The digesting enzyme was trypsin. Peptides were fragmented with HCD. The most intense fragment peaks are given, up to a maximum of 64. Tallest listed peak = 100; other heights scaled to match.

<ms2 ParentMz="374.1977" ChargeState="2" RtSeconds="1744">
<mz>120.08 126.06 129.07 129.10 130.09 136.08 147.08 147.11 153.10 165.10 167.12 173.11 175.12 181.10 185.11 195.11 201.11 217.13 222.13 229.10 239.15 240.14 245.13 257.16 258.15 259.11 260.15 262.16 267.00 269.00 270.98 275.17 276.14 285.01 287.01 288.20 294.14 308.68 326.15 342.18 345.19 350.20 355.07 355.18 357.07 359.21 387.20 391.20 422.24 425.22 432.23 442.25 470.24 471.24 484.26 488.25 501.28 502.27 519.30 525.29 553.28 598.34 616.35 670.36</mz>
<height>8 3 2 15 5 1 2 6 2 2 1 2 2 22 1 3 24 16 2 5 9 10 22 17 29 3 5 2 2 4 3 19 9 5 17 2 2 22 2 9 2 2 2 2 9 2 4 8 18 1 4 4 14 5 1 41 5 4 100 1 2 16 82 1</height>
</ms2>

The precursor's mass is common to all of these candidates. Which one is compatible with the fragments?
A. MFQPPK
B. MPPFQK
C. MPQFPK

Candidate B.

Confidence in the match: high
Fragment matches: 120.08 [immonium F] | 129.10 [y1-18] | 130.09 [y1-17] | 147.11 [y1] | 167.12 [internal-PP-28] | 195.11 [internal-PP] | 201.11 [a2] | 217.13 [internal-PF-28] | 229.10 [b2] | 245.13 [internal-PF] | 257.16 [y2-18] | 258.15 [y2-17] | 260.15 [y4^2+] | 275.17 [y2] | 276.14 [internal-FQ] | 308.68 [y5^2+] | 326.15 [b3] | 342.18 [internal-PPF] | 422.24 [y3] | 470.24 [internal-PPFQ] | 501.28 [y4-18] | 502.27 [y4-17] | 519.30 [y4] | 616.35 [y5]